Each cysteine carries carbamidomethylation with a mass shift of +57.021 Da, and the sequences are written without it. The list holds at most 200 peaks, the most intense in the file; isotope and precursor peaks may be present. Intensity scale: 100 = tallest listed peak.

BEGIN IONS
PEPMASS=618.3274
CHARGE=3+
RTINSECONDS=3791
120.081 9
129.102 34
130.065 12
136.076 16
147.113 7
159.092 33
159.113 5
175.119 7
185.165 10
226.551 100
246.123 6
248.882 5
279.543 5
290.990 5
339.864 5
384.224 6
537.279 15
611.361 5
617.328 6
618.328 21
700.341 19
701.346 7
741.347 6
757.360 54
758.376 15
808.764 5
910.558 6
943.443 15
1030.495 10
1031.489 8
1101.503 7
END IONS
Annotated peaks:
175.119 → y1 +R
537.279 → y4 +SQF
700.341 → y5 +Y
757.360 → y6 +G
943.443 → y7 +W
1101.503 → y9 +AS
185.165 → a2
618.328 → parent+++
120.081 → Imm-F
136.076 → Imm-Y
159.092 → Imm-W
701.346 → y5 iso1
Candidates:
#1 VLKPGGSLASWGYSQFR - probable
Modifications: none
Molecular formula: C86H129N23O23
Theoretical neutral mass: 1851.9632 Da
Error: -1.5 ppm
Matched intensity: 46%
Order not shown by the fragments: V1-L8, A9-S10, S14-F16

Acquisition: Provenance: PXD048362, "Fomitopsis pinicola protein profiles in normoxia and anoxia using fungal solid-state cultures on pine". The sample analysed here came from Fomitopsis pinicola. Proteins were cut into peptides with trypsin. Which instrument? Orbitrap Exploris 480.